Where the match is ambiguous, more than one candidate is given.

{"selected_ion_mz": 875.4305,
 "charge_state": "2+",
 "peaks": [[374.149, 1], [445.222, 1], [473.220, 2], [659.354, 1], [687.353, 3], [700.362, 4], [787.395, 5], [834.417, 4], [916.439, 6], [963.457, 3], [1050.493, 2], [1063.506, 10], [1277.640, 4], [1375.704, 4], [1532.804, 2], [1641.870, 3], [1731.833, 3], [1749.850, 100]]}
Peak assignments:
1749.850 → p
1063.506 → y9
916.439 → y8
787.395 → y7
1277.640 → y10
700.362 → y6
834.417 → b7
963.457 → b8
687.353 → b6
473.220 → b5
1532.804 → y13
1050.493 → b9
445.222 → a5
374.149 → b4
659.354 → a6
Candidate: GC[Carbamidomethyl]GVVK[hydroxyisobutyryl]FESPEVAER (confidence 90%)
Neutral mass: 1748.846 Da

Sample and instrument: Sample organism: Mus musculus. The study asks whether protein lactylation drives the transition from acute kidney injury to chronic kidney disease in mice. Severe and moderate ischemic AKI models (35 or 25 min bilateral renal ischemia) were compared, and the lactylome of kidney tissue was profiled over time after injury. Sample details: material: kidney. The proteins underwent trypsin digestion. The experiment used timsTOF Pro as its mass spectrometer. These are deconvoluted peaks, so an ion of higher charge, the precursor included, can appear at its 1+ m/z.